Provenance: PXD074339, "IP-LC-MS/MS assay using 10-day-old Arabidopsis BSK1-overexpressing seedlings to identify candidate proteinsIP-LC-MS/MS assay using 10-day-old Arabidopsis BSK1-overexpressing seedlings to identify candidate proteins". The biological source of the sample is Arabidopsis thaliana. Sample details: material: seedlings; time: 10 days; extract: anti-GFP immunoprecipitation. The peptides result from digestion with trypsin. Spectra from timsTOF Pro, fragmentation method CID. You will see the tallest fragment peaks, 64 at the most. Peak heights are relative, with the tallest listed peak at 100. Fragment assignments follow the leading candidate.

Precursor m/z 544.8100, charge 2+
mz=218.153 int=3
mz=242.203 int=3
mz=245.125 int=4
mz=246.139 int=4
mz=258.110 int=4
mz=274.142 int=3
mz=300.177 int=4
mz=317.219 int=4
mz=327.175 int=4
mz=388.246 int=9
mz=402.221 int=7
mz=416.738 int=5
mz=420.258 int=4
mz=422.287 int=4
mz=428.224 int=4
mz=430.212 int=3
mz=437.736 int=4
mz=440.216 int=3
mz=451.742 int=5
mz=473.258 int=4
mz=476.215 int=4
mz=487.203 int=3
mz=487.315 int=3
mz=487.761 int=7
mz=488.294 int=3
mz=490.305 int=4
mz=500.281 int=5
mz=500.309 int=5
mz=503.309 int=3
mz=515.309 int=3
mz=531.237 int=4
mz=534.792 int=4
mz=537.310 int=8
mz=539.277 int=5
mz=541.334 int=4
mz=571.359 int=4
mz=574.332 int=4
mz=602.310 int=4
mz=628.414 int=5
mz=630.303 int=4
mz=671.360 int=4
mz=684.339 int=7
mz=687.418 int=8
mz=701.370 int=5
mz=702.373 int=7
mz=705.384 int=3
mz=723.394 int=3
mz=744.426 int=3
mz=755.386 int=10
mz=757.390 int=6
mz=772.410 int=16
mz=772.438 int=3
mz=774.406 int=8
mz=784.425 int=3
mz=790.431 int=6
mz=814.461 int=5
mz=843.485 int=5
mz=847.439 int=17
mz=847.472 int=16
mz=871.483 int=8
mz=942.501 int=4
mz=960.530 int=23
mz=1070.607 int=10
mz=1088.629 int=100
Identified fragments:
218.153: y2
317.219: y3
574.332: y6
687.418: y7
847.439: y8
960.530: y9
402.221: b3
515.309: b4
701.370: b6
772.410: b7
871.483: b8
942.501: b9
500.281: y5-NH3
684.339: b6-NH3
755.386: b7-NH3
843.485: a8
1088.629: prec
258.110: int. GEA
Possible sequences: {"KLC(cam)LGEAVAK": "99%"}
Formula: C47H85N13O14S | Share of listed intensity explained: 51% | Backbone bonds with an ion: 8 of 9 | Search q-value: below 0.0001 | Measured neutral mass: 1087.605 Da